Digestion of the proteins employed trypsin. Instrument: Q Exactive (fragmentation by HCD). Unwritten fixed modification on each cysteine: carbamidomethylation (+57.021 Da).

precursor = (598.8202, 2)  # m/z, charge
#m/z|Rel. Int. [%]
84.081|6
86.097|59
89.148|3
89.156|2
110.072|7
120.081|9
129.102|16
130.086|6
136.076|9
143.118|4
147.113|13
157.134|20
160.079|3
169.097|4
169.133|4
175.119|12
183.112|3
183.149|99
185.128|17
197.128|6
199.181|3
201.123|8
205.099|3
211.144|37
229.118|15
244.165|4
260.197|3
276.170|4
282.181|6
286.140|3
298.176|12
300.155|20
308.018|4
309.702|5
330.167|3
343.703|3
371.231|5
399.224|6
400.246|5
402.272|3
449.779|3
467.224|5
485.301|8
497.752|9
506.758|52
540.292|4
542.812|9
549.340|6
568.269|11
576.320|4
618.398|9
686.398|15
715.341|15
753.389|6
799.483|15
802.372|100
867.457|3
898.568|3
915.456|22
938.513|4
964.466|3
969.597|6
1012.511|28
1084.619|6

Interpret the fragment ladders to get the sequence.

At charge 2+, a precursor m/z of 598.8202 gives a neutral mass of 1195.626 Da.

y ions in order from the C-terminus, measured from water plus a proton (19.018):
y1 175.119: +156.101 = R
y3 467.224: +292.105 = maybe E + Y; order not shown
y4 568.269: +101.045 = T
y5 715.341: +147.072 = F
y6 802.372: +87.031 = S
y7 915.456: +113.084 = L/I
y8 1012.511: +97.055 = P
The last y ion falls 184.12 short of MH+, which corresponds to maybe A + L/I; order not shown

b ions in order from the N-terminus, measured from a proton (1.007):
b2 185.128: +184.121 = maybe A + L/I; order not shown
b3 282.181: +97.053 = P

So far the sequence reads <gap 184.121>PLSFT<gap 292.105>R, with masses in place of the unread parts. Any L could be I.

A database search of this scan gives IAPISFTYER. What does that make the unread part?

The gap of 184.121 is IA, calculated 184.121.
The gap of 292.105 is YE, calculated 292.106.
Peptide mass: 1195.624 Da (calculated).

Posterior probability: 0.99
Marked peaks:
| m/z | ion |
|---|---|
| 175.119 | y1 |
| 467.224 | y3 |
| 568.269 | y4 |
| 715.341 | y5 |
| 802.372 | y6 |
| 915.456 | y7 |
| 1012.511 | y8 |
| 506.758 | y8++ |
| 185.128 | b2 |
| 282.181 | b3 |
| 497.752 | y8-H2O++ |
| 157.134 | a2 |
| 169.097 | AP internal |
| 183.112 | IS-H2O internal |
| 183.149 | PI-CO internal |
| 201.123 | IS internal |
| 211.144 | PI internal |
| 298.176 | PIS internal |
| 86.097 | L/I immonium |
| 120.081 | F immonium |
| 136.076 | Y immonium |
Probable co-eluting peptide: IDAVIHFAALK, charge 2, m/z 599.35; its peaks: y1 147.113, b2 229.118, y2 260.197, b3 300.155, b4 399.224, y4 402.272, y5 549.340, y6 686.398, y7 799.483, b9 938.513, y10 1084.619